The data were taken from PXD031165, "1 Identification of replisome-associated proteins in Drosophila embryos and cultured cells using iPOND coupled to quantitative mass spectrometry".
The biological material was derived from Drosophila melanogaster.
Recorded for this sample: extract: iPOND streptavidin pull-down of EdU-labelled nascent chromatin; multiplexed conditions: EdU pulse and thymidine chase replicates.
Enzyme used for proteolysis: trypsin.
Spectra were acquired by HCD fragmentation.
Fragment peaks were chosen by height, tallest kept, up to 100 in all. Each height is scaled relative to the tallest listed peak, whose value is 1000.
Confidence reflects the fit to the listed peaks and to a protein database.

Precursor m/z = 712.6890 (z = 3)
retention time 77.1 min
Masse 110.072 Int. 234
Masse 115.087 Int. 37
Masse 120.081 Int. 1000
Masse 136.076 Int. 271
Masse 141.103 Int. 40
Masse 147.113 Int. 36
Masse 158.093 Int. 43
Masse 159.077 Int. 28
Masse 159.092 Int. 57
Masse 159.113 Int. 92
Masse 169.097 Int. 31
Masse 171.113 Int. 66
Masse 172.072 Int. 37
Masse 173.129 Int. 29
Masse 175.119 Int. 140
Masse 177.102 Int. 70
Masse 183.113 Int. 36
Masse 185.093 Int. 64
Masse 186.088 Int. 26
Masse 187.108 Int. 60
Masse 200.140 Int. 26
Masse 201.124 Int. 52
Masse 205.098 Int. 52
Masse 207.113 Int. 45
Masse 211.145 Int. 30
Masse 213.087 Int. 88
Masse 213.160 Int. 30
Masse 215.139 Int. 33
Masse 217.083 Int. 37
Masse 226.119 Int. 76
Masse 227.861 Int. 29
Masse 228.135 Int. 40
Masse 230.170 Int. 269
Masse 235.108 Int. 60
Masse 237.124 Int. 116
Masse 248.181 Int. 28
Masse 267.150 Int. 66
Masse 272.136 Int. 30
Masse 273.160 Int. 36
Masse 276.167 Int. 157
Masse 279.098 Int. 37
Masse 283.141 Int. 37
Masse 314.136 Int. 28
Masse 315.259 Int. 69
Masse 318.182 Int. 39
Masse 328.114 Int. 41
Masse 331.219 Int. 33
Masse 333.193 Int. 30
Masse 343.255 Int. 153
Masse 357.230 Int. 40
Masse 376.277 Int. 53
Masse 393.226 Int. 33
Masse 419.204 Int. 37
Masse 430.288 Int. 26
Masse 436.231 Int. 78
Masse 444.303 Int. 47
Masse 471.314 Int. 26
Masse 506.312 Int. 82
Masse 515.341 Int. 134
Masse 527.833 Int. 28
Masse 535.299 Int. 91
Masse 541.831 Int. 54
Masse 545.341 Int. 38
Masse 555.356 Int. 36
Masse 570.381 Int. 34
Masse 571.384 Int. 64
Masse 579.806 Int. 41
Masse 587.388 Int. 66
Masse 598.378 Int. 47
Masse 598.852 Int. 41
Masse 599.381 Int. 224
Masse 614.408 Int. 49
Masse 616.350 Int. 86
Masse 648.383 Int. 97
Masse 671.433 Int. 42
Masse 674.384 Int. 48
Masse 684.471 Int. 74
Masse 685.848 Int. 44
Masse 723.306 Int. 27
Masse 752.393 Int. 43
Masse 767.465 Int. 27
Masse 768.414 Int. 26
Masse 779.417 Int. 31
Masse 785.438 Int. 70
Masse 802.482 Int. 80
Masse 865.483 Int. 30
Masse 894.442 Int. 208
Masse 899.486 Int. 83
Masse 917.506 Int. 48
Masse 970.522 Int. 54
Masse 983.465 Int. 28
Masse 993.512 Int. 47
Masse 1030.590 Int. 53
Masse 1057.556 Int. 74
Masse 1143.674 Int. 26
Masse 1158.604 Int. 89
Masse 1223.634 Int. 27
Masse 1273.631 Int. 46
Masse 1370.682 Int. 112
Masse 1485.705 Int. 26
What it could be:
1. IGFFSVDPDTSANHLVFNR | 0.99
PTMs: none; Backbone bonds with an ion: 14 of 18; From protein: Probable glutamine--tRNA ligase (GlnRS, Q9Y105); Measured neutral mass: 2135.045 Da
Labelled peaks: 175.119 y1, 436.231 y3, 535.299 y4, 648.383 y5, 785.438 y6, 393.226 y6++, 899.486 y7, 970.522 y8, 1057.556 y9, 1158.604 y10, 579.806 y10++, 1273.631 y11, 1370.682 y12, 685.848 y12++, 1485.705 y13, 171.113 b2, 318.182 b3, 158.093 y1-NH3, 272.136 y2-NH3, 419.204 y3-NH3, 768.414 y6-NH3, 314.136 internal-PDT, 328.114 internal-DPD, 110.072 H immonium, 120.081 F immonium